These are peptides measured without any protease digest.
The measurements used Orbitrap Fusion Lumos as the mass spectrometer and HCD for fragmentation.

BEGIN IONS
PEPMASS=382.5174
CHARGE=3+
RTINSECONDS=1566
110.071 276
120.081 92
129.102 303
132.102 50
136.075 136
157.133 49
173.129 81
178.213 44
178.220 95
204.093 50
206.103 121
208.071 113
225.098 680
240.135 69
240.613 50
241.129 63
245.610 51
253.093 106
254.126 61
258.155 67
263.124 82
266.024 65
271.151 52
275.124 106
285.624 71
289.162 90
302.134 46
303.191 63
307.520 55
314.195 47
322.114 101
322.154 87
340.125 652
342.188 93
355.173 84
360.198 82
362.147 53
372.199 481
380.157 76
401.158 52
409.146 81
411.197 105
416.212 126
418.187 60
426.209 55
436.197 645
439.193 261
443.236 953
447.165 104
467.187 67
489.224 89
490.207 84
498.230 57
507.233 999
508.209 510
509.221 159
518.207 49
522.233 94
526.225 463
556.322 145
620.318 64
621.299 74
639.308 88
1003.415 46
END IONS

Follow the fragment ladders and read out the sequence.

Precursor neutral mass is 1144.530 Da (m/z 382.5174, charge state 3+).

y ladder as read from the C-terminus, with water plus a proton (19.018) as the base:
y2 322.154: +303.136 = a gap (could be M(+15.99) + R, in either order)
y3 436.197: +114.043 = N
y4 507.233: +71.036 = A
y5 620.318: +113.085 = L/I
Interval from the last y ion to the full peptide (MH+): 525.22 = a gap, left open

b series, N-terminal end first, starting from the mass of a proton (1.007):
b2 225.098: +224.091 = a gap (could be H + S, in either order)
b3 340.125: +115.027 = D
b4 439.193: +99.068 = V
b5 526.225: +87.032 = S
b6 639.308: +113.083 = L/I

Sequence with mass gaps: [224.091 Da]DVSLAN[303.136 Da]. I and L are not distinguished.

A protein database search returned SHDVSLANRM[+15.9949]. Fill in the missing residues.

224.091 = SH (calculated 224.091)
303.136 = RM[+15.9949] (calculated 303.137)
Its calculated mass is 1144.530 Da, and the precursor gives 1144.530.

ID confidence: 0.99
Ions assigned:
  322.154 y2
  436.197 y3
  507.233 y4
  620.318 y5
  225.098 b2
  340.125 b3
  439.193 b4
  526.225 b5
  639.308 b6
  258.155 y2-CH4SO
  372.199 y3-CH4SO
  418.187 y3-H2O
  443.236 y4-CH4SO
  489.224 y4-H2O
  490.207 y4-NH3
  245.610 y4-NH3²⁺
  556.322 y5-CH4SO
  322.114 b3-H2O
  508.209 b5-H2O
  621.299 b6-H2O
  411.197 a4
  498.230 a5
  253.093 internal-HD
  271.151 internal-NR
  302.134 internal-DVS
  342.188 internal-ANR
  110.071 Imm-H